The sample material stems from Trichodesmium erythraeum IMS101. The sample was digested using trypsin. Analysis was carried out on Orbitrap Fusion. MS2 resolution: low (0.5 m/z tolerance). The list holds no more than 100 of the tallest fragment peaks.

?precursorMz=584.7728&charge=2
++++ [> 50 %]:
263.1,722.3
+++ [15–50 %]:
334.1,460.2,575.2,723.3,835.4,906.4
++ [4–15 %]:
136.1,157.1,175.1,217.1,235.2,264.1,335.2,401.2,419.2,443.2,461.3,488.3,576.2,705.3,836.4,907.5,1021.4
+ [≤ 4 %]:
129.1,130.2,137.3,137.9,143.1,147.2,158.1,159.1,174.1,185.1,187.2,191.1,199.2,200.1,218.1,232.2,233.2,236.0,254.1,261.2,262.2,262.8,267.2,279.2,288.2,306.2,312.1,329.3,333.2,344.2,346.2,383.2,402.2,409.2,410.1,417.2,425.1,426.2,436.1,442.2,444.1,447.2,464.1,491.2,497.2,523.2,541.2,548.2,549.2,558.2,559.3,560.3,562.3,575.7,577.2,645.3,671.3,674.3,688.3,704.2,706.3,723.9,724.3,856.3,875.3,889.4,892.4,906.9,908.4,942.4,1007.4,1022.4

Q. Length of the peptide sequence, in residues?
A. Length: 10 residues.

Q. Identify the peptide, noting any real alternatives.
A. {"FDAIFDNNGR": "99%"}

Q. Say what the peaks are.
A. 157.1 = y_1-H2O, 175.1 = y_1, 232.2 = y_2, 235.2 = a_2, 263.1 = b_2, 288.2 = y_5²⁺, 334.1 = b_3, 346.2 = y_3, 419.2 = a_4, 443.2 = y_4-NH3, 444.1 = y_4-NH3 isotope, 460.2 = y_4, 461.3 = y_4 isotope, 558.2 = y_5-NH3, 559.3 = y_5-NH3 isotope, 575.2 = y_5, 705.3 = y_6-NH3, 706.3 = y_6-NH3 isotope, 722.3 = y_6, 723.3 = y_6 isotope, 835.4 = y_7, 836.4 = y_7 isotope, 906.4 = y_8, 1021.4 = y_9, 1022.4 = y_9 isotope

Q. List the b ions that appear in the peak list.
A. b2 and b3.

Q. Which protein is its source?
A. UDP-glucose 4-epimerase (Tery_4630, Q10VX2), residues 64 to 73.

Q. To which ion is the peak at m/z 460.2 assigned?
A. Identity of m/z 460.2: y_4 - the last 4 residues (NNGR), charge 1+.